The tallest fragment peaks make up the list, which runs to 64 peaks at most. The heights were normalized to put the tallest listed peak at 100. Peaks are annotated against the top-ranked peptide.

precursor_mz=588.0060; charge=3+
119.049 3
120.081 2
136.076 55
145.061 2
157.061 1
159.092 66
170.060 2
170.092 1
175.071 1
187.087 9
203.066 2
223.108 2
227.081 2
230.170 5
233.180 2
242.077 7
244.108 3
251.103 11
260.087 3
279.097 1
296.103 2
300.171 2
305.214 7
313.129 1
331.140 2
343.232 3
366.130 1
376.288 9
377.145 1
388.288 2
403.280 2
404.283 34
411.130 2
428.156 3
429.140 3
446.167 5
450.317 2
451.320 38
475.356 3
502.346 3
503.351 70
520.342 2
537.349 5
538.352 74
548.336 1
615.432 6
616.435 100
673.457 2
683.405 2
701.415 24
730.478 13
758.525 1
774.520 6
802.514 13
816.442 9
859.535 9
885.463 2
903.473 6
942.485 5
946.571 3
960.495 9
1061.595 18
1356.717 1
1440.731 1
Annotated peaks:
  136.076 immonium Y
  145.061 internal GS
  159.092 immonium W
  175.071 internal SD-CO
  203.066 internal SD
  223.108 internal YS-CO
  242.077 internal GSD-H2O
  244.108 internal WG
  251.103 internal YS
  260.087 internal GSD
  279.097 internal DY
  300.171 internal LW
  305.214 cleaved tag
  313.129 internal WGS-H2O
  331.140 internal WGS
  366.130 internal SDY
  376.288 a1
  404.283 b1
  446.167 internal WGSD
  451.320 y1
  475.356 a2
  503.351 b2
  520.342 y2-H2O
  538.352 y2
  616.435 b3
  683.405 y3-H2O
  701.415 y3
  774.520 a4
  802.514 b4
  816.442 y4
  859.535 b5
  885.463 y5-H2O
  903.473 y5
  942.485 y6-H2O
  946.571 b6
  960.495 y6
  1061.595 b7
Suggested sequence: [+304.2071]-VVLWGSDYSK[+304.2071]
Estimated probability: 99%
Could also be: nothing close
Elemental formula: C70[13C]14H130N14[15N]4O22
Intensity explained: 88%
Source protein: Echinoderm microtubule-associated protein-like 2 (Eml2, Q6P6T4)
Location: 318-327
Neutral mass: 1760.996 Da

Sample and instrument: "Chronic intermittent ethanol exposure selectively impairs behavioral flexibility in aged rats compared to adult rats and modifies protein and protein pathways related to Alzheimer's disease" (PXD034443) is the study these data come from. The material is from Rattus norvegicus. Conditions of this sample: material: hippocampus; time: young adult (8 weeks old at start); tmt mix: ethanol gavage and water gavage rats; fraction: 16. Protease for the digest: trypsin. Instrument: Q Exactive HF.